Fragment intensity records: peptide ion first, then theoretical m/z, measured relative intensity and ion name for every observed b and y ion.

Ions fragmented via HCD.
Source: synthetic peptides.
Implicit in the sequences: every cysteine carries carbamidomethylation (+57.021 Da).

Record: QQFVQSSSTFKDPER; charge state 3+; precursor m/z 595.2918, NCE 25
175.12 (56) [y1]
257.12 (114) [b2]
322.67 (12) [y5(2+)]
396.21 (28) [y6(2+)]
401.21 (516) [y3]
404.19 (28) [b3]
446.73 (32) [y7(2+)]
490.25 (36) [y8(2+)]
503.26 (14) [b4]
516.24 (68) [y4]
533.76 (96) [y9(2+)]
577.28 (700) [y10(2+)]
641.31 (1000) [y11(2+)]
644.34 (64) [y5]
690.84 (473) [y12(2+)]
692.33 (53) [b12(2+)]
764.38 (698) [y13(2+)]
791.40 (48) [y6]
828.40 (24) [y14(2+)]
892.45 (25) [y7]
979.48 (25) [y8]
1066.52 (12) [y9]
1153.55 (15) [y10]

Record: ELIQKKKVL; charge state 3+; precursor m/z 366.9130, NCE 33
132.10 (699) [y1]
231.17 (225) [y2]
243.13 (50) [b2]
308.23 (122) [y5(2+)]
359.27 (329) [y3]
372.26 (460) [y6(2+)]
428.80 (1000) [y7(2+)]
434.78 (164) [b7(2+)]
484.32 (428) [b8(2+)]
485.34 (148) [y8(2+)]
487.36 (425) [y4]
615.46 (559) [y5]
743.51 (299) [y6]
856.60 (18) [y7]
868.56 (48) [b7]

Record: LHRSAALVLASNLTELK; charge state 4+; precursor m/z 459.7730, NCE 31
147.11 (248) [y1]
251.15 (29) [b2]
260.20 (233) [y2]
302.19 (20) [y5(2+)]
318.68 (92) [b6(2+)]
375.22 (407) [b7(2+)]
389.24 (109) [y3]
424.76 (1000) [b8(2+)]
481.30 (351) [b9(2+)]
490.29 (432) [y4]
516.82 (145) [b10(2+)]
603.37 (203) [y5]
617.36 (22) [b12(2+)]
636.36 (178) [b6]
715.42 (20) [y14(2+)]
717.41 (128) [y6]
749.44 (430) [b7]
804.45 (110) [y7]
848.51 (491) [b8]
875.48 (59) [y8]
961.59 (55) [b9]

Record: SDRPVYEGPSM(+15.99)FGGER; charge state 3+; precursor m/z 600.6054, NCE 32
175.12 (176) [y1]
203.07 (20) [b2]
228.61 (10) [b4(2+)]
283.14 (30) [y5(2+)]
304.16 (20) [y2]
356.66 (53) [y6(2+)]
359.17 (302) [b3]
359.68 (63) [b6(2+)]
361.18 (134) [y3]
400.17 (26) [y7(2+)]
418.20 (780) [y4]
424.20 (99) [b7(2+)]
448.70 (623) [y8(2+)]
452.71 (73) [b8(2+)]
477.21 (308) [y9(2+)]
501.24 (43) [b9(2+)]
544.75 (38) [b10(2+)]
555.29 (627) [b5]
565.27 (1000) [y5]
618.27 (26) [b11(2+)]
712.31 (341) [y6]
718.35 (556) [b6]
721.32 (13) [y13(2+)]
799.34 (461) [y7]
847.39 (707) [b7]
896.39 (236) [y8]
904.42 (987) [b8]
953.41 (224) [y9]
1082.46 (44) [y10]
1088.50 (67) [b10]
1235.54 (29) [b11]

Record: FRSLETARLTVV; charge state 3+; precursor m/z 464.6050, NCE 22
118.09 (263) [y1]
217.15 (36) [y2]
317.17 (10) [b5(2+)]
481.26 (10) [b8(2+)]
504.29 (9) [b4]
537.81 (15) [b9(2+)]
587.39 (8) [y5]
588.33 (278) [b10(2+)]
633.34 (12) [b5]
637.86 (1000) [b11(2+)]
658.42 (15) [y6]
759.47 (23) [y7]

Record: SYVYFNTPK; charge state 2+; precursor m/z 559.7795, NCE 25
147.11 (5) [y1]
244.17 (71) [y2]
251.10 (762) [b2]
345.21 (24) [y3]
350.17 (209) [b3]
385.20 (12) [y6(2+)]
434.73 (79) [y7(2+)]
459.26 (49) [y4]
513.23 (20) [b4]
516.26 (19) [y8(2+)]
606.32 (301) [y5]
660.30 (3) [b5]
769.39 (1000) [y6]
868.46 (895) [y7]
875.39 (4) [b7]
1031.52 (6) [y8]

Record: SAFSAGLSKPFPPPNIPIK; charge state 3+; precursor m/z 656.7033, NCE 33
147.11 (141) [y1]
159.08 (272) [b2]
260.20 (32) [y2]
306.14 (166) [b3]
341.22 (14) [y6(2+)]
357.25 (477) [y3]
389.74 (119) [y7(2+)]
393.18 (63) [b4]
438.27 (416) [y8(2+)]
464.21 (20) [b5]
470.33 (44) [y4]
560.33 (41) [y10(2+)]
624.38 (115) [y11(2+)]
634.32 (35) [b7]
667.90 (72) [y12(2+)]
681.43 (187) [y6]
724.44 (47) [y13(2+)]
752.95 (257) [y14(2+)]
778.48 (524) [y7]
788.47 (315) [y15(2+)]
831.98 (400) [y16(2+)]
849.45 (25) [b9]
875.53 (1000) [y8]
905.52 (159) [y17(2+)]
1022.60 (81) [y9]
1093.57 (33) [b11]
1119.66 (852) [y10]
1247.75 (40) [y11]
1334.78 (50) [y12]

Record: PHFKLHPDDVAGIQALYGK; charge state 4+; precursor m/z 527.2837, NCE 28
147.11 (69) [y1]
204.13 (139) [y2]
235.12 (170) [b2]
340.19 (50) [y6(2+)]
367.20 (259) [y3]
396.73 (16) [y7(2+)]
480.28 (120) [y4]
519.27 (64) [b14(3+)]
544.27 (162) [b9(2+)]
551.32 (387) [y5]
593.80 (157) [b10(2+)]
629.32 (146) [b11(2+)]
657.83 (1000) [b12(2+)]
670.36 (18) [y18(3+)]
679.38 (280) [y6]
714.38 (278) [b13(2+)]
760.43 (51) [b6]
778.40 (56) [b14(2+)]
813.92 (51) [b15(2+)]
849.48 (21) [y8]

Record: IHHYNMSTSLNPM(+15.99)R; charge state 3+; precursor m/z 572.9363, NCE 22
210.11 (105) [y3(2+)]
251.15 (113) [b2]
333.16 (200) [b5(2+)]
398.68 (306) [b6(2+)]
417.71 (197) [y7(2+)]
419.21 (756) [y3]
442.20 (612) [b7(2+)]
492.72 (347) [b8(2+)]
533.25 (1000) [y4]
536.24 (296) [b9(2+)]
583.77 (428) [y10(2+)]
592.78 (308) [b10(2+)]
646.33 (376) [y5]
649.80 (470) [b11(2+)]
665.30 (150) [y11(2+)]
665.32 (150) [b5]
733.37 (507) [y6]
796.36 (114) [b6]
834.41 (401) [y7]
921.45 (147) [y8]
1071.47 (121) [b9]

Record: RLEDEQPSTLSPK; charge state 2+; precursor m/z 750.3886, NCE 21
147.11 (36) [y1]
244.17 (1000) [y2]
331.20 (369) [y3]
399.24 (89) [b3]
444.28 (47) [y4]
514.26 (831) [b4]
545.33 (33) [y5]
585.29 (29) [b10(2+)]
628.81 (113) [b11(2+)]
643.30 (135) [b5]
677.34 (31) [b12(2+)]
729.41 (170) [y7]
771.36 (230) [b6]
857.47 (123) [y8]
955.45 (41) [b8]
986.52 (516) [y9]
1056.50 (52) [b9]
1101.54 (50) [y10]
1169.58 (169) [b10]
1256.61 (559) [b11]

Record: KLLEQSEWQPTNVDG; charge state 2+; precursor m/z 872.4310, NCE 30
191.07 (50) [y2]
242.19 (39) [b2]
290.13 (54) [y3]
355.27 (74) [b3]
404.18 (52) [y4]
484.31 (72) [b4]
505.23 (27) [y5]
507.77 (36) [b8(2+)]
571.80 (55) [b9(2+)]
602.28 (674) [y6]
620.32 (27) [b10(2+)]
670.85 (22) [b11(2+)]
699.40 (53) [b6]
727.87 (27) [b12(2+)]
730.34 (43) [y7]
777.40 (158) [b13(2+)]
828.45 (244) [b7]
916.42 (13) [y8]
1014.53 (279) [b8]
1142.58 (1000) [b9]
1239.64 (18) [b10]
1340.68 (47) [b11]
1454.73 (30) [b12]

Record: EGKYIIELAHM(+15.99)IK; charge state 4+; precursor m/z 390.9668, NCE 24
147.11 (312) [y1]
260.20 (88) [y2]
272.65 (195) [y4(2+)]
308.17 (298) [y5(2+)]
324.18 (127) [y8(3+)]
364.71 (503) [y6(2+)]
407.23 (254) [y3]
429.23 (787) [y7(2+)]
477.94 (62) [y12(3+)]
485.77 (1000) [y8(2+)]
542.32 (120) [y9(2+)]
544.29 (394) [y4]
591.31 (142) [b5]
615.33 (599) [y5]
623.85 (64) [y10(2+)]
728.41 (387) [y6]
857.45 (173) [y7]

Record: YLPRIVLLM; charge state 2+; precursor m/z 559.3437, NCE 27
150.06 (443) [y1]
263.14 (278) [y2]
277.15 (179) [b2]
322.20 (10) [b5(2+)]
371.73 (65) [b6(2+)]
376.23 (25) [y3]
421.27 (76) [y7(2+)]
428.28 (79) [b7(2+)]
484.82 (16) [b8(2+)]
530.31 (16) [b4]
643.39 (33) [b5]
742.46 (264) [b6]
744.48 (12) [y6]
841.53 (1000) [y7]
855.55 (953) [b7]
954.62 (17) [y8]
968.63 (562) [b8]